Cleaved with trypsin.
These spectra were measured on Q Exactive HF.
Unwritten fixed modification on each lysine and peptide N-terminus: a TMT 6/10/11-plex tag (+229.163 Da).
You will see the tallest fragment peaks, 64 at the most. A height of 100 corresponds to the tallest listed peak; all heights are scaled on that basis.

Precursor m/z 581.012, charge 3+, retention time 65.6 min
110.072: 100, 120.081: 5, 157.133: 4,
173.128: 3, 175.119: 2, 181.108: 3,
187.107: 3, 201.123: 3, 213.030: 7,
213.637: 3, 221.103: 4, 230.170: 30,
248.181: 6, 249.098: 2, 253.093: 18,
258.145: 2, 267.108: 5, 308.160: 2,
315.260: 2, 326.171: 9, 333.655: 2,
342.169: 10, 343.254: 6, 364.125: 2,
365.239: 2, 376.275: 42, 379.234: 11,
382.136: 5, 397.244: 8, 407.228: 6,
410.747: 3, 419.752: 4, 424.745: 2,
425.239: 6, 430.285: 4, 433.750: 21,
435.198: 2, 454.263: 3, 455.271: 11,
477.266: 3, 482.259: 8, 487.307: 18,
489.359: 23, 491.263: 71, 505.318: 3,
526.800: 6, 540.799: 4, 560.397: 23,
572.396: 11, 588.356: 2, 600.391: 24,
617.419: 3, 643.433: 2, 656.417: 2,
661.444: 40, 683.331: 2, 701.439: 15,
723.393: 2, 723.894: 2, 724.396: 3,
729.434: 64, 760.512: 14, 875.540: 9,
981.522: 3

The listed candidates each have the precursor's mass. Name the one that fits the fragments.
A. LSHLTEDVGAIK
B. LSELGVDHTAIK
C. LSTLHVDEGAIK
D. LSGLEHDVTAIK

D, which is LSGLEHDVTAIK. b and y ions matched in the spectrum: 6 for A, 8 for B, 6 for C and 15 for D.

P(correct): 99%
Matched peaks:
110.072 → Imm-H
491.263 → b7++
729.434 → b5+
376.275 → y1+
661.444 → y4+
230.170 → tag ion
600.391 → b4+
489.359 → y2+
560.397 → y3+
433.750 → b6++
253.093 → internal-HD
487.307 → b3+
701.439 → a5+
760.512 → y5+
572.396 → a4+
875.540 → y6+
482.259 → b7-H2O++
343.254 → b1+
382.136 → internal-EHD
267.108 → internal-EH
540.799 → b8++
430.285 → b2+
201.123 → internal-VT
981.522 → b7+
173.128 → internal-VT-CO
258.145 → internal-SGL
364.125 → internal-EHD-H2O
315.260 → a1+
424.745 → b6-H2O++
643.433 → y4-H2O+
249.098 → internal-EH-H2O